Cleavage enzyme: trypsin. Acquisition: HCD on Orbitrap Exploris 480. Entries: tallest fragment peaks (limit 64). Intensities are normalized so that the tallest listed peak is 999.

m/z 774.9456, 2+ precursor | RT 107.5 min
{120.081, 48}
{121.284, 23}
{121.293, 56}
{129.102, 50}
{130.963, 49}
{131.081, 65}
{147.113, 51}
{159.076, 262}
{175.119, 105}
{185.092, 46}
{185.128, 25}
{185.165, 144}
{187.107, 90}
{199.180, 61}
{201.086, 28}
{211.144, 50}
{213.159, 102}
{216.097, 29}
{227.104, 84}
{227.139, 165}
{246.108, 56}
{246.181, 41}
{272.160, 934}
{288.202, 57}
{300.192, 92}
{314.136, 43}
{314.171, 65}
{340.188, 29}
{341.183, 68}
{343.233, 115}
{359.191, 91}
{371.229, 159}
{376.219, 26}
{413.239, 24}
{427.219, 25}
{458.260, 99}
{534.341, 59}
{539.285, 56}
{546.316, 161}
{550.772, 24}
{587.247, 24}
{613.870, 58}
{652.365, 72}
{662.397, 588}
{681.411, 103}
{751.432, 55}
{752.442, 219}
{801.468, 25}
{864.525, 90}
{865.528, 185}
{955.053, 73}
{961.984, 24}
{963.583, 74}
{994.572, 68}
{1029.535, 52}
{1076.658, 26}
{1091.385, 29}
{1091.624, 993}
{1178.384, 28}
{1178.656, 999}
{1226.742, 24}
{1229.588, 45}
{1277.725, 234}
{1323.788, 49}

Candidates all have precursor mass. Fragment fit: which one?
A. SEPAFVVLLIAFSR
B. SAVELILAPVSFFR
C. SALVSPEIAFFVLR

Option C, SALVSPEIAFFVLR.

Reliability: 99%
Fragment annotation: 120.081 is immonium F, 131.081 is a2, 159.076 is b2, 175.119 is y1, 185.092 is internal SP, 185.128 is internal AL, 185.165 is internal LV-CO, 187.107 is internal VS, 213.159 is internal LV, 227.104 is internal PE, 272.160 is b3, 288.202 is y2, 300.192 is internal LVS, 314.136 is internal SPE, 314.171 is internal EIA, 340.188 is internal PEI, 343.233 is a4, 371.229 is b4, 427.219 is internal SPEI, 458.260 is b5, 534.341 is y4, 546.316 is y9^2, 681.411 is y5, 752.442 is y6, 865.528 is y7, 994.572 is y8, 1091.624 is y9, 1178.656 is y10, 1277.725 is y11